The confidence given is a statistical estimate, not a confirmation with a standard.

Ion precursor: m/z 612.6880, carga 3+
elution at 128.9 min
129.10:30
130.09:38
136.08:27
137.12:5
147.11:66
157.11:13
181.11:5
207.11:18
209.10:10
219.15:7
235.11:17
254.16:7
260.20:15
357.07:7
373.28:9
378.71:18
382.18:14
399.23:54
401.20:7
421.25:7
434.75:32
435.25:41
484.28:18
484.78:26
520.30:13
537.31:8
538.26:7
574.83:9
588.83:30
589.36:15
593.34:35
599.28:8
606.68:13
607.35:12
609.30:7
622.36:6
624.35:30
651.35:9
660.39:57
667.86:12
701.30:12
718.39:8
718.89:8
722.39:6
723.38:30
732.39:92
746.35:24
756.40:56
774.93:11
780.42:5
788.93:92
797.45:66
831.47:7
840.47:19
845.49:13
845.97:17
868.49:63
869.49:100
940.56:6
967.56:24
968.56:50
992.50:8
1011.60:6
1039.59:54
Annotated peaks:
y1 147.11
y2 260.20
y3 373.28
y5 589.36
y6 660.39
y7 797.45
y7^2 399.23
y8 868.49
y8^2 434.75
y9 967.56
y9^2 484.28
y11^2 622.36
y15^2 840.47
b2 254.16
b5 593.34
b6 756.40
b6^2 378.71
b7 869.49
b7^2 435.25
b8 968.56
b8^2 484.78
b9 1039.59
b9^2 520.30
b10^2 588.83
b11^2 624.35
b12^2 667.86
b13^2 732.39
b14^2 788.93
y1-18 129.10
y1-17 130.09
y7-17 780.42
y15-18^2 831.47
b13-18^2 723.38
a8 940.56
a9 1011.60
precursor-18^3 606.68
internal AH-28 181.11
internal AH 209.10
internal ASEL 401.20
imm(Y) 136.08
Proposed peptide: RPPLEYLVAHASELIK - high
Modifications: none; Chemical formula: C85H138N22O23; Matched intensity: 83%; Bonds covered: 13 of 15; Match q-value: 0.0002; Measured neutral mass: 1835.042 Da

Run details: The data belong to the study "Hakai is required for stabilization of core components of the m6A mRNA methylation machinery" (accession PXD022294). The biological source of the sample is Drosophila melanogaster. The study asks how the E3 ubiquitin ligase Hakai contributes to the m6A mRNA methyltransferase complex in Drosophila S2R+ cells. Proteome analyses compared Hakai-depleted cells with lacZ dsRNA control cells using SILAC forward and reverse label swaps, and label-free proteomes were acquired for control knockdowns. Sample details: strain: S2R+; material: cells; silac mix: Hakai knockdown (heavy) vs lacZ control knockdown (light), forward. The proteins underwent trypsin digestion. The spectra come from Q Exactive Plus, and fragmentation was by HCD.